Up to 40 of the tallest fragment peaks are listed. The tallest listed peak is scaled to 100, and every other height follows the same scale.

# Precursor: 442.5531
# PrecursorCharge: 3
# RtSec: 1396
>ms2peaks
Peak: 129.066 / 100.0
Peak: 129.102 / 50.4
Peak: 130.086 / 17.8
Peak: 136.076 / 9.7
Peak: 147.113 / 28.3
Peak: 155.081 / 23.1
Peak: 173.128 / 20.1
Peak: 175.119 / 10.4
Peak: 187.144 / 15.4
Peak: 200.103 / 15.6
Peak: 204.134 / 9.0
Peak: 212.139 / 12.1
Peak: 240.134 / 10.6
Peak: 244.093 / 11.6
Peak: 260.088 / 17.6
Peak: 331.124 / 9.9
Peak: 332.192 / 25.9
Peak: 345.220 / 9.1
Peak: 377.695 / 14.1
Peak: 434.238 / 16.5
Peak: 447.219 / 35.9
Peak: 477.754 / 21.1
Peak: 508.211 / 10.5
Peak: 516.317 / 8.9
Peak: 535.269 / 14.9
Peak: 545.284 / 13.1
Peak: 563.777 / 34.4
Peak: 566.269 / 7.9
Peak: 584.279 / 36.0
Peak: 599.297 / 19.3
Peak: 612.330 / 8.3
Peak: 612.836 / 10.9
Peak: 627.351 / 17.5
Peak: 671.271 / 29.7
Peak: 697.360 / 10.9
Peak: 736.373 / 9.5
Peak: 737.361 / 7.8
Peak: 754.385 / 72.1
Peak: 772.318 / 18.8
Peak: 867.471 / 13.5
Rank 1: GAAGDSLGLHN[Deamidated]GQK [98%]
Mods: deamidation on N11
Formula: C54H88N18O21
Calculated mass: 1324.6371 Da
Matched intensity: 69%
Bond coverage: 11 of 13
Observed mass: 1324.637 Da
Peak assignments: 129.066 (b2), 129.102 (y1-18), 130.086 (y1-17), 147.113 (y1), 200.103 (b3), 244.093 (internal AGD), 260.088 (internal GDS), 331.124 (internal AGDS), 332.192 (y3), 377.695 (y7(2+)), 434.238 (y8(2+)), 447.219 (y4), 477.754 (y9(2+)), 535.269 (y10(2+)), 563.777 (y11(2+)), 584.279 (y5), 599.297 (y12(2+)), 697.360 (y6), 737.361 (y7-17), 754.385 (y7), 867.471 (y8)

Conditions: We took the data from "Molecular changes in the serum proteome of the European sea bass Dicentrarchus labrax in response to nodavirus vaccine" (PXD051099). The analysed material came from Dicentrarchus labrax. Sample details: material: blood serum. For digestion, trypsin was used. Data acquired on Orbitrap Exploris 480.